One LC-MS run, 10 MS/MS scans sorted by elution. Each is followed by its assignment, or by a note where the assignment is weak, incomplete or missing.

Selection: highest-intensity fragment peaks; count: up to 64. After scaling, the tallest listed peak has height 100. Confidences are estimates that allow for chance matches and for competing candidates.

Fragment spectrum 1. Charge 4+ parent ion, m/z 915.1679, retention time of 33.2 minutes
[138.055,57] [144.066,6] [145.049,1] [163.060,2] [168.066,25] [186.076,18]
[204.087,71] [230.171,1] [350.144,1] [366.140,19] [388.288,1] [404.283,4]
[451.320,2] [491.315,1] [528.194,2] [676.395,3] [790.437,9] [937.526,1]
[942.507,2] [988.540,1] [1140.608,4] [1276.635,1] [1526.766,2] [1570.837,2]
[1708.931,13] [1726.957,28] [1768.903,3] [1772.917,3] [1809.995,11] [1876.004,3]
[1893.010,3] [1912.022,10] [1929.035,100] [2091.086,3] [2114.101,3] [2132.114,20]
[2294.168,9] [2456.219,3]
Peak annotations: no ion series assigned
Sequence: unidentified

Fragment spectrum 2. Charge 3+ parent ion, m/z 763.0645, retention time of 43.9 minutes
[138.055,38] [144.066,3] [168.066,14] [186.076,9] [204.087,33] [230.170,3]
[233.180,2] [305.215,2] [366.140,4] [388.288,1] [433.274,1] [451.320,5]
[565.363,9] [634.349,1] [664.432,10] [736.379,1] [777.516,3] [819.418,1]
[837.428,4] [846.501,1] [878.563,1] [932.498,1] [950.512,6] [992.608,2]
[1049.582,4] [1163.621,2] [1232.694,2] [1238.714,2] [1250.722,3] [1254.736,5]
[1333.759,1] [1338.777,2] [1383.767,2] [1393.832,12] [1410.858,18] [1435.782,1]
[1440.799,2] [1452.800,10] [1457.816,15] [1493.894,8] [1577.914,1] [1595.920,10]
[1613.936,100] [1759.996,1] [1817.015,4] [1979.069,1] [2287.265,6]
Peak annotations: 451.320 = y1 | 565.363 = y2 | 664.432 = y3 | 777.516 = y4 | 878.563 = y5 | 992.608 = y6 | 634.349 = b3 | 846.501 = b5 | 138.055 = HexNAc fragment | 144.066 = HexNAc fragment | 168.066 = HexNAc-2H2O | 186.076 = HexNAc-H2O | 204.087 = HexNAc | 366.140 = HexHexNAc | 1410.858 = Y0 | 1613.936 = Y1 | 1759.996 = Y1+Fuc | 1817.015 = Y2 | 1979.069 = Y3 | 305.215 = cleaved tag
Sequence: (tmtpro)-N(HexNAc2Hex2Fuc1)NTIVNK(tmtpro)
ID confidence: 90%
PTMs: a TMTpro tag on the N-terminus, an N-glycan of composition HexNAc2Hex2Fuc1 on N1 and a TMTpro tag on K7
Theoretical neutral mass: 2286.1711 Da

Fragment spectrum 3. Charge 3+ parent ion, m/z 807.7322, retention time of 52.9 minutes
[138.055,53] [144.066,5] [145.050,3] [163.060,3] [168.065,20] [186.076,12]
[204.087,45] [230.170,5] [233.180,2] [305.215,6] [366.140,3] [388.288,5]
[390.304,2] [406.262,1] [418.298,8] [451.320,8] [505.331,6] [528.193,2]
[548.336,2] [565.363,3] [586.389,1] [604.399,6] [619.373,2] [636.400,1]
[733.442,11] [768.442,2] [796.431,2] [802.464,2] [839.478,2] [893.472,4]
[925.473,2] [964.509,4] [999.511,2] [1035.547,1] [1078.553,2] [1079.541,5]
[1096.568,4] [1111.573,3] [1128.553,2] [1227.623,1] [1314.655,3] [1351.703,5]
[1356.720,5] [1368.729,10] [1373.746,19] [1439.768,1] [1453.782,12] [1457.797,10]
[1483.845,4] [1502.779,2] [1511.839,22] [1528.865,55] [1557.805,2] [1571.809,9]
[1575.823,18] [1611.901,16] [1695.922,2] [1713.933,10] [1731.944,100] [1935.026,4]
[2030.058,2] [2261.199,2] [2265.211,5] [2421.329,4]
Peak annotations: 451.320 = y1 | 565.363 = y2 | 636.400 = y3 | 796.431 = y4 | 925.473 = y5 | 1111.573 = y7 | 418.298 = b1 | 505.331 = b2 | 604.399 = b3 | 733.442 = b4 | 893.472 = b5 | 964.509 = b6 | 1078.553 = b7 | 548.336 = y2-NH3 | 619.373 = y3-NH3 | 586.389 = b3-H2O | 390.304 = a1 | 138.055 = HexNAc fragment | 144.066 = HexNAc fragment | 168.065 = HexNAc-2H2O | 186.076 = HexNAc-H2O | 204.087 = HexNAc | 366.140 = HexHexNAc | 528.193 = Hex2HexNAc | 1528.865 = Y0 | 1731.944 = Y1 | 1935.026 = Y2 | 305.215 = cleaved tag
Sequence: (tmtpro)-LSVEC(cam)AN(HexNAc2Hex3)K(tmtpro)
ID confidence: 90%
PTMs: a TMTpro tag on the N-terminus, carbamidomethylation on C5, an N-glycan of composition HexNAc2Hex3 on N7 and a TMTpro tag on K8
Theoretical neutral mass: 2420.1748 Da

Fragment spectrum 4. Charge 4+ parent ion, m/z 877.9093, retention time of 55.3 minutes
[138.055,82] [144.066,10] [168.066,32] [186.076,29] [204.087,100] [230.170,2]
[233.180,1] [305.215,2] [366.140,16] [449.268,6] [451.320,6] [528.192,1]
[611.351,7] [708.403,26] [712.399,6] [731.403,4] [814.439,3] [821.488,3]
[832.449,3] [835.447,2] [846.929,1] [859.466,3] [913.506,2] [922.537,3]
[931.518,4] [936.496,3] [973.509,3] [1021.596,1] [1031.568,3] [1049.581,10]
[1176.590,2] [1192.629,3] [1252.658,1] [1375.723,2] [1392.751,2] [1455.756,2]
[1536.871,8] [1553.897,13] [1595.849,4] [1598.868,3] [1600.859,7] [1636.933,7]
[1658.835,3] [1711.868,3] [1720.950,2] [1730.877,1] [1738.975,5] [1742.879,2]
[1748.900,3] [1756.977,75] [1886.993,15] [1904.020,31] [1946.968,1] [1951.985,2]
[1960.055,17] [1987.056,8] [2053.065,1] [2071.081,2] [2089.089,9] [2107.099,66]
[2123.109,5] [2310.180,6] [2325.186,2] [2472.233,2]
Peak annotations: 451.320 = y1 | 611.351 = y2 | 708.403 = y3 | 821.488 = y4 | 922.537 = y5 | 1021.596 = y6 | 138.055 = HexNAc fragment | 144.066 = HexNAc fragment | 168.066 = HexNAc-2H2O | 186.076 = HexNAc-H2O | 204.087 = HexNAc | 366.140 = HexHexNAc | 528.192 = Hex2HexNAc | 1553.897 = Y0 | 1756.977 = Y1 | 1960.055 = Y2 | 305.215 = cleaved tag
Sequence: (tmtpro)-GGNVTLPC(cam)K(tmtpro) with an N-glycan of about 1955 Da, composition not settled
ID confidence: 90%

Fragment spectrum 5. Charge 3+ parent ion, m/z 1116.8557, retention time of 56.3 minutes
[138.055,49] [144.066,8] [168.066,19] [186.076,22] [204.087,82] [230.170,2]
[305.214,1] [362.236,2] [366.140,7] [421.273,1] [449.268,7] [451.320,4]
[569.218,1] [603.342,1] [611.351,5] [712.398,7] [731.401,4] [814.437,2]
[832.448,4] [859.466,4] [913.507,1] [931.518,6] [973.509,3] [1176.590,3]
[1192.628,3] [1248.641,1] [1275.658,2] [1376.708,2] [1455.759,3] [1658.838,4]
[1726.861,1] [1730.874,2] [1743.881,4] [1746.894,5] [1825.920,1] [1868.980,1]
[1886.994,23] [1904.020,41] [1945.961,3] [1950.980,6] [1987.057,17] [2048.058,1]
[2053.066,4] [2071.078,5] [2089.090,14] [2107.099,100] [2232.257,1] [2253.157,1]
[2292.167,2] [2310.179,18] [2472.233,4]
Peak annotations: 451.320 = y1 | 611.351 = y2 | 712.398 = y3 | 859.466 = y4 | 973.509 = y5 | 1455.759 = y10 | 362.236 = b1 | 449.268 = b2 | 603.342 = b4 | 731.401 = b5 | 832.448 = b6 | 931.518 = b7 | 1192.628 = b9 | 814.437 = b6-H2O | 913.507 = b7-H2O | 1275.658 = b10-H2O | 421.273 = a2 | 138.055 = HexNAc fragment | 144.066 = HexNAc fragment | 168.066 = HexNAc-2H2O | 186.076 = HexNAc-H2O | 204.087 = HexNAc | 366.140 = HexHexNAc | 1904.020 = Y0 | 2107.099 = Y1 | 2253.157 = Y1+Fuc | 2310.179 = Y2 | 2472.233 = Y3 | 305.214 = cleaved tag
Sequence: (tmtpro)-GSPGQTVN(HexNAc4Hex3Fuc1)FTC(cam)K(tmtpro)
ID confidence: 90%
PTMs: a TMTpro tag on the N-terminus, an N-glycan of composition HexNAc4Hex3Fuc1 on N8, carbamidomethylation on C11 and a TMTpro tag on K12
Theoretical neutral mass: 3347.5458 Da

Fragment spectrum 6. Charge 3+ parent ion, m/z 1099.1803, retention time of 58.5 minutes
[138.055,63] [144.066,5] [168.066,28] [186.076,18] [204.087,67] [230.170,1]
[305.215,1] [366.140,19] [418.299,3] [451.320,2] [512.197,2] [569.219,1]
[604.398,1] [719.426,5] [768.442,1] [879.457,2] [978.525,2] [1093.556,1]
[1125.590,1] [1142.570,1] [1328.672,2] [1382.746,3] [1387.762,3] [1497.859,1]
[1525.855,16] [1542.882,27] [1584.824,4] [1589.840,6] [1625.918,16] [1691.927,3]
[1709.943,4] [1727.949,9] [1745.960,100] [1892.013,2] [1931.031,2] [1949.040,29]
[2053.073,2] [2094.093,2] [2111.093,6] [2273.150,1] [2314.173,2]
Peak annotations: 451.320 = y1 | 1125.590 = y7 | 418.299 = b1 | 604.398 = b3 | 719.426 = b4 | 879.457 = b5 | 978.525 = b6 | 138.055 = HexNAc fragment | 144.066 = HexNAc fragment | 168.066 = HexNAc-2H2O | 186.076 = HexNAc-H2O | 204.087 = HexNAc | 366.140 = HexHexNAc | 512.197 = HexHexNAcFuc | 1542.882 = Y0 | 1745.960 = Y1 | 1892.013 = Y1+Fuc | 1949.040 = Y2 | 2111.093 = Y3 | 2273.150 = Y4 | 305.215 = cleaved tag
Sequence: (tmtpro)-LSVDC(cam)VNK(tmtpro) carrying about 1753 Da of N-glycan of unsettled composition
ID confidence: 90%

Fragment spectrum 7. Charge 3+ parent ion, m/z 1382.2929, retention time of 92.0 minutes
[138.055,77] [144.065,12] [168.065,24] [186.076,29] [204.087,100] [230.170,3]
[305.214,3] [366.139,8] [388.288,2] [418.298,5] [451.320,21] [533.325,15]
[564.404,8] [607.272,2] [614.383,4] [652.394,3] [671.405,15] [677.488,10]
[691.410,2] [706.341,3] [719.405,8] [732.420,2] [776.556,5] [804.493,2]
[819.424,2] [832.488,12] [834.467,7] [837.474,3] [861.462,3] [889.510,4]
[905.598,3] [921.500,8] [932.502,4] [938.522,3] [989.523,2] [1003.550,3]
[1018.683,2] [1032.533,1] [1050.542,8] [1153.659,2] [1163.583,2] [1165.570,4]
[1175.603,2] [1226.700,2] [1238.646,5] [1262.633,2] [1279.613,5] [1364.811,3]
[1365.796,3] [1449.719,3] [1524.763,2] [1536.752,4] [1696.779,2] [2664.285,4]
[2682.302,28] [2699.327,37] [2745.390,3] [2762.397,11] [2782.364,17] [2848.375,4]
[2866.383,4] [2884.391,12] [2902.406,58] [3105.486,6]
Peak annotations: 451.320 = y1 | 614.383 = y2 | 671.405 = y3 | 834.467 = y4 | 921.500 = y5 | 1050.542 = y6 | 1165.570 = y7 | 1279.613 = y8 | 1449.719 = y10 | 1536.752 = y11 | 1696.779 = y12 | 418.298 = b1 | 533.325 = b2 | 719.405 = b3 | 832.488 = b4 | 889.510 = b5 | 1003.550 = b6 | 1163.583 = b7 | 1032.533 = y6-H2O | 691.410 = a3 | 804.493 = a4 | 138.055 = HexNAc fragment | 144.065 = HexNAc fragment | 168.065 = HexNAc-2H2O | 186.076 = HexNAc-H2O | 204.087 = HexNAc | 366.139 = HexHexNAc | 2699.327 = Y0 | 2902.406 = Y1 | 3105.486 = Y2 | 305.214 = cleaved tag
Sequence: (tmtpro)-LDWLGNC(cam)SGLNDESYGYK(tmtpro) plus an N-glycan near 1445 Da; its composition is open, taking the precursor as the M+1 isotope peak
ID confidence: 90%

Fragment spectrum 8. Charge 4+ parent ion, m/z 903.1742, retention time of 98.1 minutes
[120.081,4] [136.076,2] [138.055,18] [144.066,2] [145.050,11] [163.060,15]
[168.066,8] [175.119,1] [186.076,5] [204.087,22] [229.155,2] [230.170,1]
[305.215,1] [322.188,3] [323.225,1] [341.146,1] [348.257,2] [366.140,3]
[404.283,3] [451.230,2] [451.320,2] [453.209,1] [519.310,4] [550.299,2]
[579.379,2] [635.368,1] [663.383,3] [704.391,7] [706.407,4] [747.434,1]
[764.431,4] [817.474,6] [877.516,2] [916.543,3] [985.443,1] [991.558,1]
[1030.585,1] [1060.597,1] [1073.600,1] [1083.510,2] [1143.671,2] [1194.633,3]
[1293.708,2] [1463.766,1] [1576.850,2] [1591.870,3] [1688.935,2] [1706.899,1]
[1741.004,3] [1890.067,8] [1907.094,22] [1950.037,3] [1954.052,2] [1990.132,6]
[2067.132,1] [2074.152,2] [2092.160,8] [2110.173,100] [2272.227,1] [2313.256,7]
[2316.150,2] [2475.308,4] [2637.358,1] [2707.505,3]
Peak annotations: 175.119 = y1 | 322.188 = y2 | 451.230 = y3 | 550.299 = y4 | 663.383 = y5 | 764.431 = y6 | 877.516 = y7 | 991.558 = y8 | 404.283 = b1 | 519.310 = b2 | 704.391 = b4 | 817.474 = b5 | 916.543 = b6 | 1030.585 = b7 | 1143.671 = b8 | 1073.600 = y9-NH3 | 138.055 = HexNAc fragment | 144.066 = HexNAc fragment | 168.066 = HexNAc-2H2O | 186.076 = HexNAc-H2O | 204.087 = HexNAc | 366.140 = HexHexNAc | 1907.094 = Y0 | 2110.173 = Y1 | 2313.256 = Y2 | 2475.308 = Y3 | 2637.358 = Y4 | 120.081 = immonium F | 305.215 = cleaved tag
Sequence: (tmtpro)-VDGQLVN(HexNAc2Hex8)LTLVEFR
ID confidence: 90%
PTMs: a TMTpro tag on the N-terminus and an N-glycan of composition HexNAc2Hex8 on N7
Theoretical neutral mass: 3608.6662 Da

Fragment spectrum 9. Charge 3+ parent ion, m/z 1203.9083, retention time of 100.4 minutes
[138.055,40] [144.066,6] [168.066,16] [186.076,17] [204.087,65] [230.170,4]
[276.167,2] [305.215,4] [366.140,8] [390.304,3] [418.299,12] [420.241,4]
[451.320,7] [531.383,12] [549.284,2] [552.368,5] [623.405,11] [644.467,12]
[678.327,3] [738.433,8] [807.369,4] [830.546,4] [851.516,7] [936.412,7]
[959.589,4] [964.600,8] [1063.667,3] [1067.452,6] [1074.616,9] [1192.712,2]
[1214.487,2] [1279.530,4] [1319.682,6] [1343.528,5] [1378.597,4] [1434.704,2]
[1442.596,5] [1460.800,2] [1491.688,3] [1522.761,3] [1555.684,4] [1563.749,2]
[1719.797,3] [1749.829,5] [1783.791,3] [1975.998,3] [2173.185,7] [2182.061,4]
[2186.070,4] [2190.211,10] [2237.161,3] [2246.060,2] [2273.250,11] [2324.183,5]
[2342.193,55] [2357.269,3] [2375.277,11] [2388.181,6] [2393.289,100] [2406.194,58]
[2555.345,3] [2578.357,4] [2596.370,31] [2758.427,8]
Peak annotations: 276.167 = y2 | 418.299 = b1 | 531.383 = b2 | 644.467 = b3 | 830.546 = b4 | 959.589 = b5 | 1074.616 = b6 | 1460.800 = b10 | 390.304 = a1 | 138.055 = HexNAc fragment | 144.066 = HexNAc fragment | 168.066 = HexNAc-2H2O | 186.076 = HexNAc-H2O | 204.087 = HexNAc | 366.140 = HexHexNAc | 2190.211 = Y0 | 2393.289 = Y1 | 2596.370 = Y2 | 2758.427 = Y3 | 305.215 = cleaved tag
Sequence: (tmtpro)-ILIWEDGSLEINN(HexNAc3Hex5)ITR
ID confidence: 90%
PTMs: a TMTpro tag on the N-terminus and an N-glycan of composition HexNAc3Hex5 on N13
Theoretical neutral mass: 3608.7039 Da

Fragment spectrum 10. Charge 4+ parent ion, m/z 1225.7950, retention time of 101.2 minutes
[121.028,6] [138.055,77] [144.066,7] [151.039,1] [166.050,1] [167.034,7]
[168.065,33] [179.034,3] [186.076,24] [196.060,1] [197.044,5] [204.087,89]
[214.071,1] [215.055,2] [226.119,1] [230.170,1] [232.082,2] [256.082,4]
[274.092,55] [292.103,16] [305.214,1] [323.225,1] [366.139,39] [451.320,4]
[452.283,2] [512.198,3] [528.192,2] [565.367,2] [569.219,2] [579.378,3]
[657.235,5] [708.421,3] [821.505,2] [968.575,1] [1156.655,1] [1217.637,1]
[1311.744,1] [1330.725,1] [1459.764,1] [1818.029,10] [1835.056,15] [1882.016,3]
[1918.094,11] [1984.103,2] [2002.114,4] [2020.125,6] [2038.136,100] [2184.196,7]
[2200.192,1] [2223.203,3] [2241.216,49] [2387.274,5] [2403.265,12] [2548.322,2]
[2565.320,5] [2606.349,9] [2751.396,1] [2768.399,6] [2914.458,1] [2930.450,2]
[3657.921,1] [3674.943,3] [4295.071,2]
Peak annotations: 451.320 = y1 | 579.378 = y2 | 708.421 = y3 | 821.505 = y4 | 968.575 = y5 | 1156.655 = y7 | 452.283 = b1 | 565.367 = b2 | 138.055 = HexNAc fragment | 144.066 = HexNAc fragment | 168.065 = HexNAc-2H2O | 186.076 = HexNAc-H2O | 204.087 = HexNAc | 274.092 = NeuAc-H2O | 292.103 = NeuAc | 366.139 = HexHexNAc | 512.198 = HexHexNAcFuc | 528.192 = Hex2HexNAc | 657.235 = HexHexNAcNeuAc | 1835.056 = Y0 | 2038.136 = Y1 | 2184.196 = Y1+Fuc | 2241.216 = Y2 | 2387.274 = Y2+Fuc | 2403.265 = Y3 | 2565.320 = Y4 | 305.214 = cleaved tag
Sequence: (tmtpro)-FINSTFLEQK(tmtpro) with an N-glycan of about 3065 Da, composition not settled
ID confidence: 90%

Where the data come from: The origin of the sample is Rattus norvegicus. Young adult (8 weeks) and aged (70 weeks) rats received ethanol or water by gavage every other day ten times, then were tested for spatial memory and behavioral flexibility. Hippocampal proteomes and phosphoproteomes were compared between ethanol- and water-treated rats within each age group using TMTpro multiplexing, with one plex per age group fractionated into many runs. Sample details: material: hippocampus; time: young adult (8 weeks old at start); tmt mix: ethanol gavage and water gavage rats; fraction: 4. Digestion of the proteins employed trypsin. The experiment used Q Exactive HF as its mass spectrometer.